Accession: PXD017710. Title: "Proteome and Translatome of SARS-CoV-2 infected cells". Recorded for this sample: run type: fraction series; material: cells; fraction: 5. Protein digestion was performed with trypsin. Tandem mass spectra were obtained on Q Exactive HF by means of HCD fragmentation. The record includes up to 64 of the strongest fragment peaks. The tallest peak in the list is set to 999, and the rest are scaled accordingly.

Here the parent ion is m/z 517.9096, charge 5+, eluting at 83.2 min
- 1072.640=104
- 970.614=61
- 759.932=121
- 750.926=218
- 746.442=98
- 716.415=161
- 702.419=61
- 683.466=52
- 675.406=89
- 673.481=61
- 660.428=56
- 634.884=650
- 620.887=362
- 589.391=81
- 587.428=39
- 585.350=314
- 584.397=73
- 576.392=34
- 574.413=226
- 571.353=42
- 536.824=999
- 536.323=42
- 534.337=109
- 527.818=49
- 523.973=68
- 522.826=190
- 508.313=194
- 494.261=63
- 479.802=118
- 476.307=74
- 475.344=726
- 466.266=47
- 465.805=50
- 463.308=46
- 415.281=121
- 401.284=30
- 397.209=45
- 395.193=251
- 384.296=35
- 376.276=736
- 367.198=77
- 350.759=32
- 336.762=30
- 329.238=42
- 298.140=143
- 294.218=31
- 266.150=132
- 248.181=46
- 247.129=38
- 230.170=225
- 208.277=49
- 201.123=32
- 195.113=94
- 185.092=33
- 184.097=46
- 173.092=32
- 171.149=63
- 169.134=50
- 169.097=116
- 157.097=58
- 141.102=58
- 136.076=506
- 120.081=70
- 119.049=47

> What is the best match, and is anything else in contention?
(+229.16)-K(+229.16)LEEGGPVYSPPAEVVVK(+229.16) (prob. 0.99)

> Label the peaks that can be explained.
- y1+, 376.276
- y2+, 475.344
- y3+, 574.413
- y4+, 673.481
- y7+, 970.614
- y8++, 534.337
- b1+, 587.428
- b1++, 294.218
- b2++, 350.759
- b3++, 415.281
- b4++, 479.802
- b5++, 508.313
- b6+, 1072.640
- b6++, 536.824
- b7++, 585.350
- b8++, 634.884
- b9++, 716.415
- b10++, 759.932
- b6-H2O++, 527.818
- b10-H2O++, 750.926
- int(PA-CO), 141.102
- int(SP-CO), 157.097
- int(PA), 169.097
- int(SP), 185.092
- int(PP), 195.113
- int(PPA), 266.150
- int(PAE), 298.140
- int(PPAE), 395.193
- int(PAEV), 397.209
- int(PPAEV), 494.261
- imm(Y), 136.076
- intact tag, 230.170

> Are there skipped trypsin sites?
1 found, after K1.

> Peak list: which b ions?
b1, b2, b3, b4, b5, b6, b7, b8, b9 and b10.

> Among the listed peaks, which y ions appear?
y1, y2, y3, y4, y7 and y8.

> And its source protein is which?
Mitochondrial proton/calcium exchanger protein (LETM1, O95202), residues 133 to 150.